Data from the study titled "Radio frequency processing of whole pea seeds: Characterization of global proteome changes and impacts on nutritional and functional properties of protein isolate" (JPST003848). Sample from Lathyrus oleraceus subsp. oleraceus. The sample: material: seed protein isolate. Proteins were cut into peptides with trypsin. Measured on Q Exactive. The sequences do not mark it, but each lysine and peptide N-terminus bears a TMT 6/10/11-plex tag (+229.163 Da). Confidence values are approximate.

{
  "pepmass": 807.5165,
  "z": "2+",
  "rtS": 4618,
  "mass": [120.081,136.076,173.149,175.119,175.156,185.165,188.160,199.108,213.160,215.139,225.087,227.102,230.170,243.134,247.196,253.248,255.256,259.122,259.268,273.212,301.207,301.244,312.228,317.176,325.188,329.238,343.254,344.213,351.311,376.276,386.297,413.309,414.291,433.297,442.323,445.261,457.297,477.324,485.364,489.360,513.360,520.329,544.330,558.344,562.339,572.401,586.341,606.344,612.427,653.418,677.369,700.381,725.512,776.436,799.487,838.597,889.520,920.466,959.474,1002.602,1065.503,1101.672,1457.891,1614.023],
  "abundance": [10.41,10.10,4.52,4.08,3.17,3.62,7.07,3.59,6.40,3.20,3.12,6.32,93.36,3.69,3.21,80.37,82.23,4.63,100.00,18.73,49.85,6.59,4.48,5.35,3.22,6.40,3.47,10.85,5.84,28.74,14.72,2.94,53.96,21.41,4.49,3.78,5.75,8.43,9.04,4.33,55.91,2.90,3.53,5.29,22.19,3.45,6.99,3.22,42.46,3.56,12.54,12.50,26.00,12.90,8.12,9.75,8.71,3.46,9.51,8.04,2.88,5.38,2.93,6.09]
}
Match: AIVVLLVN(deam)EGK
How sure: 0.99
Runners-up: none in contention
Calculated mass: 1613.0169 Da
Precursor error: +0.9 ppm
Bond coverage: 10 of 10
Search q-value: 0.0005
Observed mass: 1613.018 Da
Order not fixed by the main ion series: none
Fragment assignments:
int IV-CO: 185.165
int IV: 213.160
intact tag: 230.170
a1: 273.212
b1: 301.207
int IVV: 312.228
y1: 376.276
a2: 386.297
b2: 414.291
y2: 433.297
y6++: 445.261
a3: 485.364
b3: 513.360
y3-H2O: 544.330
y3: 562.339
b4: 612.427
y4: 677.369
b5: 725.512
y5: 776.436
b6: 838.597
y6: 889.520
y7: 1002.602
y8: 1101.672
prec: 1614.023